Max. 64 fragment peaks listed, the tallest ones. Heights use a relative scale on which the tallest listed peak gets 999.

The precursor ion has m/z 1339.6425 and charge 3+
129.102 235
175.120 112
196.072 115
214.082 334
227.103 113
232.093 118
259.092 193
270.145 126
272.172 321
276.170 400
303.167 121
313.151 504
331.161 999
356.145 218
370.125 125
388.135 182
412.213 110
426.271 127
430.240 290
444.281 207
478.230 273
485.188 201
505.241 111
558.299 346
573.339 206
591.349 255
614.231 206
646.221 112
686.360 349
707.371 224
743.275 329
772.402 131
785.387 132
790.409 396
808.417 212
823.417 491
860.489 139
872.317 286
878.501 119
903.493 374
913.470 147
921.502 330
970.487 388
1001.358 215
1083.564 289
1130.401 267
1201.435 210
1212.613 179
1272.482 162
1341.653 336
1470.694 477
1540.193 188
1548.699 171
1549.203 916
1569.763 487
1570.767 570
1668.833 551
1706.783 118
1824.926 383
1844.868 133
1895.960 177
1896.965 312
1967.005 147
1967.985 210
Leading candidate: [+43.0058]-STVFKTTIPEEEEEEEEAAGVVVEEELFHQQGTPR
Match probability: 0.99
Precursor mass error: +6.1 ppm
Bond coverage: 22 of 34
Protein's organism: Homo sapiens
Annotation: 175.12 (y1), 272.17 (y2), 430.24 (y4), 558.30 (y5), 686.36 (y6), 823.42 (y7), 412.21 (y7++), 970.49 (y8), 1083.56 (y9), 1212.61 (y10), 1341.65 (y11), 1470.69 (y12), 1569.76 (y13), 785.39 (y13++), 1668.83 (y14), 1824.93 (y16), 1895.96 (y17), 1967.01 (y18), 1548.70 (y27++), 232.09 (b2), 331.16 (b3), 478.23 (b4), 707.37 (b6), 808.42 (b7), 921.50 (b8), 1540.19 (y27-NH3++), 214.08 (b2-H2O), 313.15 (b3-H2O), 790.41 (b7-H2O), 903.49 (b8-H2O), 303.17 (a3), 227.10 (int(PE)), 259.09 (int(EE)), 276.17 (int(FK)), 356.15 (int(PEE)), 370.13 (int(EEE-H2O)), 388.14 (int(EEE)), 444.28 (int(KTTI)), 485.19 (int(PEEE)), 614.23 (int(PEEEE)), 743.28 (int(PEEEEE)), 1570.77 (y13 iso1), 1896.97 (y17 iso1)

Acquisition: Sampled organism(s): Homo sapiens. Sample conditions: clinical group: histologically normal; time: adult; material: natural killer cells; extract: basic reversed-phase peptide fractionation; method: basic reversed-phase fractionation, LTQ Orbitrap Elite; fraction: 23. Proteins were subjected to digestion with trypsin. Fragmentation mode: HCD.